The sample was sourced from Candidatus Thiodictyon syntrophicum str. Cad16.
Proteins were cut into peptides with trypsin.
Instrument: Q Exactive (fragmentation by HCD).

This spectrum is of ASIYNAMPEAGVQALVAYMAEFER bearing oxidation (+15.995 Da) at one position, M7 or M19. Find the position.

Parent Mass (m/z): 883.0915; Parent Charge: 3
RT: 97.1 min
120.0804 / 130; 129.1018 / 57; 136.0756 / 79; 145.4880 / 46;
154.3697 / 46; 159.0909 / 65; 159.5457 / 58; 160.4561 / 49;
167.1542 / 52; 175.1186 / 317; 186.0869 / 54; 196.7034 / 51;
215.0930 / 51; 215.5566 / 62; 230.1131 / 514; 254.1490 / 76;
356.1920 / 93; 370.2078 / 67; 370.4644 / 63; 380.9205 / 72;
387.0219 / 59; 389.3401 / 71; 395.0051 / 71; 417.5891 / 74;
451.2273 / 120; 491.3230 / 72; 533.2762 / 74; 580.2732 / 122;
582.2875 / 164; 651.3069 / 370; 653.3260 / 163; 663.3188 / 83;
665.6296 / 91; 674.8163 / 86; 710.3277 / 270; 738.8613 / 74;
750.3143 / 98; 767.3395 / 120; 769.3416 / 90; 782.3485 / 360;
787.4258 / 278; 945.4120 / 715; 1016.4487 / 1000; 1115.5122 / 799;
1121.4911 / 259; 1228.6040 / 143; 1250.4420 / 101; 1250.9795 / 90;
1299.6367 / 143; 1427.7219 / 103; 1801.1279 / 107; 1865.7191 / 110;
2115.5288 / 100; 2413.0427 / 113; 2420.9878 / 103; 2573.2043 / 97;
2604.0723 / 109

M7 accounts for y7 at 945.4120, y8 at 1016.4487 and y9 at 1115.5122, which M19 cannot do. The site is M7, and the peptide is written ASIYNAM[+15.9949]PEAGVQALVAYMAEFER.

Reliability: high, 99%
Peak labels: F immonium at 120.0804; Y immonium at 136.0756; y1 at 175.1186; internal NA at 186.0869; b3-H2O at 254.1490; internal AGVQ at 356.1920; y3 at 451.2273; y4 at 580.2732; internal PEAGVQ at 582.2875; y5 at 651.3069; b7-NH3 at 750.3143; b7 at 767.3395; y6 at 782.3485; y7 at 945.4120; y8 at 1016.4487; y9 at 1115.5122; b11 at 1121.4911; y10 at 1228.6040; y11 at 1299.6367